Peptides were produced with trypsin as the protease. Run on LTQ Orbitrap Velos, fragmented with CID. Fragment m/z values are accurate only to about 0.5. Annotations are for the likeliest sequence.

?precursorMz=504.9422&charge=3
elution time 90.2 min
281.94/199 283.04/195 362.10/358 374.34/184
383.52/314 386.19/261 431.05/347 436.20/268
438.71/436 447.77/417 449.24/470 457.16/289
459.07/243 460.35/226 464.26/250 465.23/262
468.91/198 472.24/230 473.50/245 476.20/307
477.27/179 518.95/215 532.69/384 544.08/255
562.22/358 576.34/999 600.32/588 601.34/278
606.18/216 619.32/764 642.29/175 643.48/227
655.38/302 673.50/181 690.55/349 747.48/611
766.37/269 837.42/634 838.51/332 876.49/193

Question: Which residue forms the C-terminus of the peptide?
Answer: K, that is, lysine.

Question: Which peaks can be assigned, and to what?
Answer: 362.10 -> y4, 449.24 -> y5, 562.22 -> y6, 281.94 -> y6++, 619.32 -> y7, 766.37 -> y8, 383.52 -> y8++, 457.16 -> y9++, 600.32 -> b6, 747.48 -> b7, 374.34 -> b7++, 447.77 -> b8++, 476.20 -> b9++, 532.69 -> b10++, 576.34 -> b11++, 655.38 -> b13++, 601.34 -> b6 M+1

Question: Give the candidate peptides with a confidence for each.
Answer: KGDVTVFFGLSGTGK
Estimated confidence: 0.99
Next best: nothing close

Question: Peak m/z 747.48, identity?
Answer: m/z 747.48 represents b7, namely the first 7 residues (KGDVTVF), charge 1+.